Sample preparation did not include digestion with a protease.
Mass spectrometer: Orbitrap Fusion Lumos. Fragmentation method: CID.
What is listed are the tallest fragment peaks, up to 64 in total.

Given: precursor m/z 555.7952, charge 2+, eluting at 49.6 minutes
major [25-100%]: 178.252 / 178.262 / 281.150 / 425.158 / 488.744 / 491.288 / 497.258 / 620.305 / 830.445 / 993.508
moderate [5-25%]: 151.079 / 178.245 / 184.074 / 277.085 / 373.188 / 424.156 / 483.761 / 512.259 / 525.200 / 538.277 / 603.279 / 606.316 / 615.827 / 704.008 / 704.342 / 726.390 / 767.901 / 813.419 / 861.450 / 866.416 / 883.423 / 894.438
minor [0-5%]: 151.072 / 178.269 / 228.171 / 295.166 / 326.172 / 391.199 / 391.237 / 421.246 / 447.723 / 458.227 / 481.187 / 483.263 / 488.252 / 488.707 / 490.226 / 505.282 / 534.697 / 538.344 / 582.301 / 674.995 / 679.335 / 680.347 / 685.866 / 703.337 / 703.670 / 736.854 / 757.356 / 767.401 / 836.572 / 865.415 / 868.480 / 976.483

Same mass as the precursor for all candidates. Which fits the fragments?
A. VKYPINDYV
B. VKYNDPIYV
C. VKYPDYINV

Choose B, VKYNDPIYV. Match counts for b and y ions: 7 for A, 11 for B and 5 for C.

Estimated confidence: 99%
Labelled peaks: 228.171 = b2+, 281.150 = y2+, 326.172 = internal-DPI, 391.237 = b3+, 488.252 = b4-NH3+, 488.744 = b8-NH3++, 491.288 = y4+, 497.258 = b8++, 505.282 = b4+, 603.279 = b5-NH3+, 606.316 = y5+, 620.305 = b5+, 703.337 = y6-NH3+, 813.419 = b7-NH3+, 830.445 = b7+, 865.415 = y7-H2O+, 883.423 = y7+, 976.483 = b8-NH3+, 993.508 = b8+